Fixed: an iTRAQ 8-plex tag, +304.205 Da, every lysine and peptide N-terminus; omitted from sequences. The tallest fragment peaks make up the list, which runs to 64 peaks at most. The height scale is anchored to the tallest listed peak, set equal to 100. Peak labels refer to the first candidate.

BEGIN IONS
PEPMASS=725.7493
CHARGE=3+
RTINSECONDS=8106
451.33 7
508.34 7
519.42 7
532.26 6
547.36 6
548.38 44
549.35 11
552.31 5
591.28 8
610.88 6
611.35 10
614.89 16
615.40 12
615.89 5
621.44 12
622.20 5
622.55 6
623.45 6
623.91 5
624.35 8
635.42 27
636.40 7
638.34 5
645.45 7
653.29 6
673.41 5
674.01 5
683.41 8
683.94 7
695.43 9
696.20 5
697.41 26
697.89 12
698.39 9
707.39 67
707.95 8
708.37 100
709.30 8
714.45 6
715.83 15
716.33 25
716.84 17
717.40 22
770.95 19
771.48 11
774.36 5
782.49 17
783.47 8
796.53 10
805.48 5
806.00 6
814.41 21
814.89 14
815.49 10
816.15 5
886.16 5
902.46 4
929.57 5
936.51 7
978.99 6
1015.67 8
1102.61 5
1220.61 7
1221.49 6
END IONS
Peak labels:
y1 451.33
b2 532.26
y2 548.38
y2 iso1 549.35
b9-H2O²⁺ 614.89
b9²⁺ 623.91
y3 635.42
y3 iso1 636.40
b3 645.45
b10²⁺ 697.41
b11²⁺ 770.95
b4 774.36
y4 782.49
y4 iso1 783.47
b12²⁺ 814.41
b5 902.46
y5 929.57
b6 1015.67
b7 1102.61
Likeliest peptide: QVIEQLSSGFFSPK
Probability: 0.99
PTMs: only the fixed ones | Chemical formula: C86[13C]14H159N23[15N]2O28 | Backbone bonds with an ion: 11 of 13 | Protein: Glycogen phosphorylase, muscle form (PYGM, P11217) | Species: Homo sapiens | Observed mass: 2174.226 Da | Order not fixed by the main ion series: Q1-V2, S8-G9

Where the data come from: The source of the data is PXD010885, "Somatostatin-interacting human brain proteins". The origin of the sample is Homo sapiens. The sample: material: brain frontal lobe extract; clinical group: non-dementia postmortem; extract: streptavidin affinity capture eluate with biotinylated somatostatin peptide baits; mixed baits: SST28, SST14, SST14Δ7–10 control. Digestion: trypsin. For these measurements the instrument was Orbitrap Fusion ETD and fragmentation was done by CID. The fragment scans are low resolution (about ±0.5 m/z).